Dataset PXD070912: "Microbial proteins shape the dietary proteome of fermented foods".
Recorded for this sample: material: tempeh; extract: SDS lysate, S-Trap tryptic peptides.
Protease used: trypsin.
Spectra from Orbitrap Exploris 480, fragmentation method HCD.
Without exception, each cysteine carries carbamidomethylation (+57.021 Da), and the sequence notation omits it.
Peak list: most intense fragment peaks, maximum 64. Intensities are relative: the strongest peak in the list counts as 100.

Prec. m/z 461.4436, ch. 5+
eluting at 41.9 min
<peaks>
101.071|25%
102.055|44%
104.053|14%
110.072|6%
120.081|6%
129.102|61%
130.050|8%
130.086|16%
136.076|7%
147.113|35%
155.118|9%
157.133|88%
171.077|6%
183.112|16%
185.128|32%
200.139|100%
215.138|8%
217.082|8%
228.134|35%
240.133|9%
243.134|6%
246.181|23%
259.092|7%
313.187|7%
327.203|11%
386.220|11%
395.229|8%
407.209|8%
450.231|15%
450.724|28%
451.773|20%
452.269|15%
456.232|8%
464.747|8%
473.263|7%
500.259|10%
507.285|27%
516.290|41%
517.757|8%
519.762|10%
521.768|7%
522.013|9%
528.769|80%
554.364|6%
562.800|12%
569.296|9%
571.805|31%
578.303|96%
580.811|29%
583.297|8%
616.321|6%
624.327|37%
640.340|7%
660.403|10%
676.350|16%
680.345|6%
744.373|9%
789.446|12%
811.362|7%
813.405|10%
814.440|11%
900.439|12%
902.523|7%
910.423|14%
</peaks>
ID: ALQKIMENQSEELEEKQKK (high)
Mods: none | Chemical formula: C97H167N27O35S | Calculated mass: 2302.1839 Da | Mass error: -1.0 ppm | Cleavages seen: 12 of 18 | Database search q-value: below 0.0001 | Precursor neutral mass: 2302.182 Da | Residues the ladder does not order: A1-L2, K4-I5, M6-E7, E15-K18
Fragment matches: 147.113 is y1, 660.403 is y5, 789.446 is y6, 395.229 is y6^2, 902.523 is y7, 451.773 is y7^2, 516.290 is y8^2, 580.811 is y9^2, 624.327 is y10^2, 185.128 is b2, 313.187 is b3, 554.364 is b5, 814.440 is b7, 464.747 is b8^2, 129.102 is y1-18, 130.086 is y1-17, 386.220 is y6-18^2, 507.285 is y8-18^2, 571.805 is y9-18^2, 456.232 is b8-17^2, 157.133 is a2, 215.138 is int. EL-28, 217.082 is int. SE, 243.134 is int. EL, 259.092 is int. EE, 101.071 is Imm-Q, 102.055 is Imm-E, 104.053 is Imm-M